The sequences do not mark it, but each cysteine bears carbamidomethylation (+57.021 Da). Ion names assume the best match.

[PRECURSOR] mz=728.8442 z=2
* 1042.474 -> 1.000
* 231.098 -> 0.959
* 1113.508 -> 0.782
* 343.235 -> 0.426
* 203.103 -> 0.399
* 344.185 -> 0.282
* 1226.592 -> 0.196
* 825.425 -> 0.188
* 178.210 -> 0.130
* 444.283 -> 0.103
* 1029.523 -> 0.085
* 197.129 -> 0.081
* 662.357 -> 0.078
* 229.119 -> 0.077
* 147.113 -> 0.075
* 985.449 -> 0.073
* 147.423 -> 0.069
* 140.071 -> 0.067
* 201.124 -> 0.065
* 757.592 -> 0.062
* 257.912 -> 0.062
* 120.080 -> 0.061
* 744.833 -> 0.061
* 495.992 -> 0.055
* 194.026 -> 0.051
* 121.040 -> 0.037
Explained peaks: 147.113 is y1 +K, 343.235 is y3 +PV, 444.283 is y4 +T, 662.357 is y6 +SM, 825.425 is y7 +Y, 985.449 is y8 +C, 1042.474 is y9 +G, 1113.508 is y10 +A, 1226.592 is y11 +L, 231.098 is b2 +TE, 344.185 is b3 +L, 203.103 is a2, 197.129 is int PV
Matches:
- TELAGCYSMTPVK | high, 99%
PTMs: only the fixed ones
Mass error: +0.0 ppm
Bonds covered: 9 of 12
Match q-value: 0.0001
From protein: MOXD1 homolog 1-like (LOC113499082, A0A7E5W3P6)
Protein positions: 542-554
Organism: Trichoplusia ni
Measured neutral mass: 1455.674 Da
Order taken from the database: T1-E2, S8-M9, P11-V12

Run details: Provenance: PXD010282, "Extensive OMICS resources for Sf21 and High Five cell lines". The study covers Spodoptera frugiperda and Trichoplusia ni. The sample: strain: High Five; material: cells; extract: tryptic peptides, high pH reversed-phase prefractionated; method: MaxQuant Andromeda peak list, HCD FTMS. Enzymatic digestion was performed using trypsin. Processing: isotope clusters collapsed and converted to charge 1; other peaks left as measured.